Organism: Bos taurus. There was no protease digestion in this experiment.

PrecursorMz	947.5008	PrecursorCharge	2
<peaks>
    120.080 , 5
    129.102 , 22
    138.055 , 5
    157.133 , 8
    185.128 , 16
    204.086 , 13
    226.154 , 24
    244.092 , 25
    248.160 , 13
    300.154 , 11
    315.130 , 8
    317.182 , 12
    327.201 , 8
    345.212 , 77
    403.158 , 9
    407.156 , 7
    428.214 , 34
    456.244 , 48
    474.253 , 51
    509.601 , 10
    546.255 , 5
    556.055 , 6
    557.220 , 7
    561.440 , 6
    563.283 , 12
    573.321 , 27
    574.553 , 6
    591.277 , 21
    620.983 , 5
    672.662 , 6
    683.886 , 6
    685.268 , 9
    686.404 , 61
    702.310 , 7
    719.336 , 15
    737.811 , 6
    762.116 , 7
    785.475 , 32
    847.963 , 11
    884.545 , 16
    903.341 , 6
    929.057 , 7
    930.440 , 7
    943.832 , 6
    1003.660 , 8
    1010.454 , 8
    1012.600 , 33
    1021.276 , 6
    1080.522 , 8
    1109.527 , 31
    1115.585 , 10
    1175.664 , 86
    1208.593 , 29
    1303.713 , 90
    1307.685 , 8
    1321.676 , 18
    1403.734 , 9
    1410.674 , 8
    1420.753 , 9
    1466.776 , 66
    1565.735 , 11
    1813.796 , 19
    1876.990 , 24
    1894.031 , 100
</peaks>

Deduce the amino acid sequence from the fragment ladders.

The precursor at m/z 947.5008 with charge 2+ has a neutral mass of 1892.987 Da.

Reading the y ions from the C-terminus, with water plus a proton (19.018) as the start:
y2 248.160: +229.142 = possibly K + T
y3 345.212: +97.052 = P
y4 474.253: +129.041 = E
y5 573.321: +99.068 = V
y6 686.404: +113.083 = L/I
y7 785.475: +99.071 = V
y8 884.545: +99.070 = V
y9 1012.600: +128.055 = Q
y10 1175.664: +163.064 = Y
y11 1303.713: +128.049 = Q
y12 1466.776: +163.063 = Y
From the last y ion to the whole peptide (MH+): 427.22 = residues left unassigned

b ladder as read from the N-terminus, with a proton (1.007) as the base:
b2 185.128: +184.121 = possibly A + L/I
b3 300.154: +115.026 = D
b4 428.214: +128.060 = Q
b5 591.277: +163.063 = Y
b6 719.336: +128.059 = Q
b8 1010.454: +291.118 = possibly Q + Y
b9 1109.527: +99.073 = V
b10 1208.593: +99.066 = V
b11 1321.676: +113.083 = L/I
b12 1420.753: +99.077 = V

From these steps alone: <184.121>DQYQYQVVLVEP<229.142>. L = Leu or Ile.

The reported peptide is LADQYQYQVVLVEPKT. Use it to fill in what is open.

184.121 = LA (calculated 184.121)
229.142 = KT (calculated 229.143)
The whole peptide comes to 1892.988 Da, against 1892.987 measured.

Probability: 99%
Peak annotations: y2 248.160; y3 345.212; y4 474.253; y5 573.321; y6 686.404; y7 785.475; y8 884.545; y9 1012.600; y10 1175.664; y11 1303.713; y12 1466.776; b2 185.128; b3 300.154; b4 428.214; b5 591.277; b6 719.336; b8 1010.454; b9 1109.527; b10 1208.593; b11 1321.676; b12 1420.753; y3-H2O 327.201; y4-H2O 456.244; b6-NH3 702.310; a2 157.133; a5 563.283; internal PK 226.154; internal DQ 244.092; internal ADQ 315.130; internal DQY 407.156